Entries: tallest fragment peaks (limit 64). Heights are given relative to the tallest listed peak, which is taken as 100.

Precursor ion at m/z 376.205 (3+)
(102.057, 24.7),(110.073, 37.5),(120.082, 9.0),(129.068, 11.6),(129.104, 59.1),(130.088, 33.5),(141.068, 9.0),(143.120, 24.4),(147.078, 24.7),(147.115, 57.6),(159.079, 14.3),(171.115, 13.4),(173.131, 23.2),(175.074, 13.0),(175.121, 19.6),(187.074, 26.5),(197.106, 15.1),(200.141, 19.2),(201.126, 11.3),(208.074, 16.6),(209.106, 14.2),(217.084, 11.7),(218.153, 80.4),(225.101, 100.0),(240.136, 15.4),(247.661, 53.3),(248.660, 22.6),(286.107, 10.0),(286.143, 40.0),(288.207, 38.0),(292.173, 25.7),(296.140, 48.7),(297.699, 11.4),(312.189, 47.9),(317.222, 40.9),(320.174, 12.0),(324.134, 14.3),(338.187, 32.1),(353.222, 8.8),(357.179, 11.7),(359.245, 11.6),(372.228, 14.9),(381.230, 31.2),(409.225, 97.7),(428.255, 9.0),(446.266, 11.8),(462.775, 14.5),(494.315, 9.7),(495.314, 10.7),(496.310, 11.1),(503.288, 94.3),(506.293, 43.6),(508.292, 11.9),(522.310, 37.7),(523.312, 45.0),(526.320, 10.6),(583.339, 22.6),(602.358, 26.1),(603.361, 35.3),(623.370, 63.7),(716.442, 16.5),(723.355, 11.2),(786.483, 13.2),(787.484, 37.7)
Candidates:
#1 SSESIPTHLR (very high)
Elemental formula: C47H79N15O17
Monoisotopic mass: 1125.5778 Da
Backbone bonds with an ion: 5 of 9
Protein match: MerR family transcriptional regulator (KII88_00105, A0AB35FVK0)
Residues: 2-11
Organism: Leuconostoc gelidum
Observed mass: 1125.593 Da
Stretches of unproven order: E3-I5, T7-H8
Marked peaks:
  175.121 y1
  288.207 y2
  526.320 y4
  623.370 y5
  312.189 y5 2+
  175.074 b2
  286.107 b3-H2O
  147.078 a2
  102.057 Imm-E
  110.073 Imm-H
Likely interfering peptide: ISHAIVGEVAK/3 at m/z 375.23, with y1 147.115, b2 201.126, y2 218.153, y3 317.222, b3 338.187, b4 409.225, y4 446.266, y5 503.288, b5 522.310, y6 602.358, y8 786.483

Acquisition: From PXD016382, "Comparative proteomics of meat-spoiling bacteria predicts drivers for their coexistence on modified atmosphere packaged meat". Experimental condition: material: bacterial cells; medium: meat simulation medium; time: exponential growth phase. Digestion protease: trypsin. The instrument was Q Exactive HF-X, and the fragmentation method was HCD.